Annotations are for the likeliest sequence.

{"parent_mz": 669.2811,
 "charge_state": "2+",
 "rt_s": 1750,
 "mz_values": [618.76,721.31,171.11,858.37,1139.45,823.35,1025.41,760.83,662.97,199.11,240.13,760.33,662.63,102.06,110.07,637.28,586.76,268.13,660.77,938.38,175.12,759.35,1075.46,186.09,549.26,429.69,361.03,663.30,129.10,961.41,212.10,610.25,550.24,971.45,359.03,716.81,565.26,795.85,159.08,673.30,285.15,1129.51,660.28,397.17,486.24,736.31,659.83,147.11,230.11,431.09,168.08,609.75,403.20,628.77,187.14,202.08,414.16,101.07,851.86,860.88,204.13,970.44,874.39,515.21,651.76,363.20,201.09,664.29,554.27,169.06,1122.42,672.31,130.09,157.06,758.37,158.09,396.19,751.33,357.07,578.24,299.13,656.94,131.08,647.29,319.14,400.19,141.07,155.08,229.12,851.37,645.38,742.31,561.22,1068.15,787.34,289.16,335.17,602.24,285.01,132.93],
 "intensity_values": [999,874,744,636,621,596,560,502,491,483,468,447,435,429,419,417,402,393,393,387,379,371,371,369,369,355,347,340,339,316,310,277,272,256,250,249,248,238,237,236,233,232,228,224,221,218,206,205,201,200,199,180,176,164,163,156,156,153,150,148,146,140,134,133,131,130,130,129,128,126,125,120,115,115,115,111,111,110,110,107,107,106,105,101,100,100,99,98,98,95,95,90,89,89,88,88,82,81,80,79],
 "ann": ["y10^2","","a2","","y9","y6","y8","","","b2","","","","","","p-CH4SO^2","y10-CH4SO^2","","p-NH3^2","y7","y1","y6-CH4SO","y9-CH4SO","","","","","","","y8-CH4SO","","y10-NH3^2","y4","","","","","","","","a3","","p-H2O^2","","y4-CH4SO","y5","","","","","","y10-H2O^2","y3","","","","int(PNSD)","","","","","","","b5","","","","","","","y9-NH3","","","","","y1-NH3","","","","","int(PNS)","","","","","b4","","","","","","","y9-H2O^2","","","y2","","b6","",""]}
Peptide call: TPNSDSWM[Oxidation]NNR, very high
Molecular formula: C53H80N18O21S
Monoisotopic mass: 1336.5466 Da
Mass error: +0.8 ppm
Matched intensity: 39%
Bonds covered: 10 of 10
Residues the ladder does not order: none

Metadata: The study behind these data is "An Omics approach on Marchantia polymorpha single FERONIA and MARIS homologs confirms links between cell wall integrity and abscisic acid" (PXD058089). The sample comes from Marchantia polymorpha. Experimental condition: run type: fraction series; material: thallus with rhizoids; pooled conditions: Tak-1, Tak-2, Mpfer-1, Mpmri-1; extract: strong cation exchange fractionation; fraction: SCX fraction 6. The peptides come from proteins digested with trypsin. For these measurements the instrument was Q Exactive Plus and fragmentation was done by HCD.